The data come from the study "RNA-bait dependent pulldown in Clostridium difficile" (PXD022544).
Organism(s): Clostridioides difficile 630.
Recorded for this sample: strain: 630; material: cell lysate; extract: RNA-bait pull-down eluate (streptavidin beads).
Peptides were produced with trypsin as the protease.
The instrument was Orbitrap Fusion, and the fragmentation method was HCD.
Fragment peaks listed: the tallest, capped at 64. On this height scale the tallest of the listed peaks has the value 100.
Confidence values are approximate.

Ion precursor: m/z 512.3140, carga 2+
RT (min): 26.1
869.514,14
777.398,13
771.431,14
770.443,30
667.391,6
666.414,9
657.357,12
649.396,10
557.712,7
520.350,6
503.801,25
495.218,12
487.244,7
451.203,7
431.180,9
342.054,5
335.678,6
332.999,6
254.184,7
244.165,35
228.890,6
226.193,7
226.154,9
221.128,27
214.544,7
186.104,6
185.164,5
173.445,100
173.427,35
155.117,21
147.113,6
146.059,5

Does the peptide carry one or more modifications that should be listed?
Yep: an acetaldehyde adduct on the N-terminus.

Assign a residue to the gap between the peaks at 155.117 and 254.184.
The match is valine (V): gap 99.067, residue mass 99.068.

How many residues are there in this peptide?
Length: 9 residues.

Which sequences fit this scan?
  [+26.0157]-KVLGLENPK (prob. 90%)

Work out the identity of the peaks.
{"147.11": "y1", "244.17": "y2", "487.24": "y4", "657.36": "y6", "770.44": "y7", "869.51": "y8", "155.12": "b1", "254.18": "b2", "666.41": "b6", "226.15": "y2-H2O", "520.35": "b5-NH3", "649.40": "b6-NH3", "226.19": "a2", "503.80": "parent-NH3 2+"}